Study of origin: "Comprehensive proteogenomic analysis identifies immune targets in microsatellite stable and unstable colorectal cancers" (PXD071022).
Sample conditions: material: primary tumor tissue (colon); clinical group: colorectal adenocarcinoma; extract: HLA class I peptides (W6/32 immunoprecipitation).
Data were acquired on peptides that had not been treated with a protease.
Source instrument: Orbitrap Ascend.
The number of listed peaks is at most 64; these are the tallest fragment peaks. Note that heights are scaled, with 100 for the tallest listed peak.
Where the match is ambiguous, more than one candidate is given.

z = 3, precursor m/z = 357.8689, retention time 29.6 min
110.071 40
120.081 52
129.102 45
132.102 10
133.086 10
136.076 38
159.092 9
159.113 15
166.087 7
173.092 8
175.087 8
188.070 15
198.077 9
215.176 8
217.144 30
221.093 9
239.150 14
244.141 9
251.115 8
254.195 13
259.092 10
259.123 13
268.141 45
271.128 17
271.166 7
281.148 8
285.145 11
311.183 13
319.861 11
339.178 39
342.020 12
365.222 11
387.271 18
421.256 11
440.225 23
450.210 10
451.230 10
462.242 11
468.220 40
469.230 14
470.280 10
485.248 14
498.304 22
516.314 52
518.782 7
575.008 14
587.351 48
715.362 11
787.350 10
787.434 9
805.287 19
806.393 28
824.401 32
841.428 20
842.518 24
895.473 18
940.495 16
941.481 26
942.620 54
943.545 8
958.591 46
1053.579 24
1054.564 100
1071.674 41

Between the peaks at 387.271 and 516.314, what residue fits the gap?
The difference is 129.043, which corresponds to glutamate (E), residue mass 129.043.

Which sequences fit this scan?
QRAEAERVL, probability 99%

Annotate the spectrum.
mz,ion
516.314,y4+
587.351,y5+
268.141,b2-NH3+
468.220,b4-NH3+
339.178,b3-NH3+
824.401,b7-NH3+
498.304,y4-H2O+
841.428,b7+
387.271,y3+
940.495,b8+
485.248,b4+
462.242,b8-NH3++
132.102,y1+
787.434,y7+

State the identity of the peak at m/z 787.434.
The ion observed at m/z 787.434 is y7+. It represents the last 7 residues (AEAERVL), charge 1+.

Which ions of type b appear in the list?
b4, b7 and b8.